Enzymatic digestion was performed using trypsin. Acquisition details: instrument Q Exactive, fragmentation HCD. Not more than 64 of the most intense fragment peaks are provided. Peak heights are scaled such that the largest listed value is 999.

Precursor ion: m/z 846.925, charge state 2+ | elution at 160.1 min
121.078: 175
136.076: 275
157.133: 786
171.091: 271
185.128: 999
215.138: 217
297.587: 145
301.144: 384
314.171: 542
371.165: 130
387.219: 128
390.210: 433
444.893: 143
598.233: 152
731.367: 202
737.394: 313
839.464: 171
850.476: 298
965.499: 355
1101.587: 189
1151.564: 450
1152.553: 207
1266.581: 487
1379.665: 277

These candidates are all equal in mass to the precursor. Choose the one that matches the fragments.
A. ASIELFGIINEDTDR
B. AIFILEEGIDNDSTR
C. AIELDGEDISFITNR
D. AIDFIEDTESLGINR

(C)
b and y ion matches: 0 for A, 2 for B, 9 for C and 1 for D.

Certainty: 0.99
Ion assignments: {"a2": 157.133, "b2": 185.128, "int IT": 215.138, "b3": 314.171, "y3": 390.210, "y6": 737.394, "y7": 850.476, "y8": 965.499, "y10": 1151.564, "y11": 1266.581, "y12": 1379.665}